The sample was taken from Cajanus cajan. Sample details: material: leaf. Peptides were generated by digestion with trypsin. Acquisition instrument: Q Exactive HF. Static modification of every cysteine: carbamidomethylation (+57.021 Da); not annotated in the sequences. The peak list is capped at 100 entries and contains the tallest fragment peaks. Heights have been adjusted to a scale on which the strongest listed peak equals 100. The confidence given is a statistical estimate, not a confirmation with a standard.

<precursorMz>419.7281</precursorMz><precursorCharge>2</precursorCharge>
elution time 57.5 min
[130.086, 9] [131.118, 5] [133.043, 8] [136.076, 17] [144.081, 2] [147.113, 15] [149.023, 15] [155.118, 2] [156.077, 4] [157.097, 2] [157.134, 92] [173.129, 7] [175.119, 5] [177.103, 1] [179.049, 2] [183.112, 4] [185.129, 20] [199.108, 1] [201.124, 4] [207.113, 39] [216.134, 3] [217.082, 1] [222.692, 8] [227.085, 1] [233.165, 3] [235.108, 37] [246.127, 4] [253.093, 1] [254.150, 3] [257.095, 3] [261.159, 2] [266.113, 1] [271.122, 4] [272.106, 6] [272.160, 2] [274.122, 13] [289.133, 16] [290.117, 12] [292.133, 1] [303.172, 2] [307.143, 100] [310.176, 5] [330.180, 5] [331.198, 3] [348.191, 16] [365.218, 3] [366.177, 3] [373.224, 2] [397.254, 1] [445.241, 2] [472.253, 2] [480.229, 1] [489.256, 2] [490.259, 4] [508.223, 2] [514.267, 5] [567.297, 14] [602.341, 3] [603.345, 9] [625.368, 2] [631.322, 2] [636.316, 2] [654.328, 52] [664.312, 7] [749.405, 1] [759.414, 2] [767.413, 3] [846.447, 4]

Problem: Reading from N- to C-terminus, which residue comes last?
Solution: Lysine, K.

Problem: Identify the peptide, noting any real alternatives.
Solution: ALSFICK
Estimated confidence: 99%

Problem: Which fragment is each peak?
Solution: y2 = 307.14, a2 = 157.13, y5 = 654.33, SF-CO internal = 207.11, SF internal = 235.11, b2 = 185.13, y2-H2O = 289.13, LSF internal = 348.19, y1 = 147.11, y4 = 567.30, IC internal = 274.12, y2-NH3 = 290.12, y1-NH3 = 130.09, C(cam) immonium = 133.04, LSF-H2O internal = 330.18, IC-CO internal = 246.13, y6 = 767.41, FI-CO internal = 233.17, b3-H2O = 254.15, SFIC internal = 508.22, FI internal = 261.16, y5-H2O = 636.32, b3 = 272.16, y6-H2O = 749.41
Likely also present: LSIPSKWNPSK [z=3] - b2 = 201.12, y3 = 331.20, y4 = 445.24, y5 = 631.32, y6 = 759.41, y7 = 846.45